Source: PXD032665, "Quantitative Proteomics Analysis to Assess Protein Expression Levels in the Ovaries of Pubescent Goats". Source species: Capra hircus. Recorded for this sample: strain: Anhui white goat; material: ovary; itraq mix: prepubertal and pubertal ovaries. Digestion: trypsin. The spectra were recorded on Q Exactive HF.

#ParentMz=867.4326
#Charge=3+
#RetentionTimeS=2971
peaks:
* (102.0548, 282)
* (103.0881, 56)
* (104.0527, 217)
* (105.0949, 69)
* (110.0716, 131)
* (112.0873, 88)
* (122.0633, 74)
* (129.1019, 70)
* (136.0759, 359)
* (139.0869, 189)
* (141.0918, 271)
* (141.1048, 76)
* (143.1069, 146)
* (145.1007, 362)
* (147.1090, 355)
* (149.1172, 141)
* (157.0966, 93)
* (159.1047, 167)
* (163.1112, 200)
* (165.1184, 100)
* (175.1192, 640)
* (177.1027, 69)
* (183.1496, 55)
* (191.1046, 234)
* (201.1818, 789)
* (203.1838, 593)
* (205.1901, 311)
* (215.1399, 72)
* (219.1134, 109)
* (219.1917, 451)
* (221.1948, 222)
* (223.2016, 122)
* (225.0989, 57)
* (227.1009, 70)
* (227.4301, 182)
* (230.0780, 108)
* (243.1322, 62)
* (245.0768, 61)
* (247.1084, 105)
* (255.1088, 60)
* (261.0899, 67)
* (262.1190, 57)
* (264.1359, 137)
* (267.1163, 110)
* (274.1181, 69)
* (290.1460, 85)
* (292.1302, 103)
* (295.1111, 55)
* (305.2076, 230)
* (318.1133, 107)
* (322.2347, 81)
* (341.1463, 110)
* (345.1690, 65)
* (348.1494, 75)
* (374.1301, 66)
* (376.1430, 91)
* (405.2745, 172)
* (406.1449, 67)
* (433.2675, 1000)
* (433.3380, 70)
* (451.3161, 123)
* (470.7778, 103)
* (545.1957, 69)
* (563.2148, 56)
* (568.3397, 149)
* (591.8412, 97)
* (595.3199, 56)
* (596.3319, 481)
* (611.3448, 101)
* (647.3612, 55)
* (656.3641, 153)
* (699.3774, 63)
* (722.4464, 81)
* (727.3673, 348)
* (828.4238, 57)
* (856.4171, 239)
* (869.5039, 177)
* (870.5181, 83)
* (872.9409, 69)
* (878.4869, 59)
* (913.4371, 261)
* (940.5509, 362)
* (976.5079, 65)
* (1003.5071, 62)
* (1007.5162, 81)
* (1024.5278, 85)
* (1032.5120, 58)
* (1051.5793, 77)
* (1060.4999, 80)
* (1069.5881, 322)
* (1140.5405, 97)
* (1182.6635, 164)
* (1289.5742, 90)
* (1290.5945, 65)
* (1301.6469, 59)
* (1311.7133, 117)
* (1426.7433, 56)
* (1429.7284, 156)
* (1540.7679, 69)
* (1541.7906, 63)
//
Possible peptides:
1. (itraq8)-QYMEGFNDELEAFK(itraq8)DR (prob. 99%)
Molecular formula: C101[13C]14H174N28[15N]2O36S; Calculated monoisotopic mass: 2599.2838 Da; Precursor error: -3.0 ppm; Explained intensity: 43%; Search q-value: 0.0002; Protein match: Hsp90 co-chaperone Cdc37 (CDC37, A0A452DMC5); Position in protein: 249-264; Precursor neutral mass: 2599.276 Da; Residues the ladder does not order: none
Ion assignments: 175.1192 -> y1; 290.1460 -> y2; 722.4464 -> y3; 869.5039 -> y4; 940.5509 -> y5; 470.7778 -> y5²⁺; 1069.5881 -> y6; 1182.6635 -> y7; 591.8412 -> y7²⁺; 1311.7133 -> y8; 656.3641 -> y8²⁺; 1426.7433 -> y9; 1540.7679 -> y10; 872.9409 -> y12²⁺; 433.2675 -> b1; 596.3319 -> b2; 727.3673 -> b3; 856.4171 -> b4; 913.4371 -> b5; 1060.4999 -> b6; 1289.5742 -> b8; 1051.5793 -> y6-H2O; 647.3612 -> y8-H2O²⁺; 405.2745 -> a1; 568.3397 -> a2; 699.3774 -> a3; 828.4238 -> a4; 1032.5120 -> a6; 318.1133 -> internal-MEG; 102.0548 -> Imm-E; 104.0527 -> Imm-M; 112.0873 -> Imm-R-NH3; 136.0759 -> Imm-Y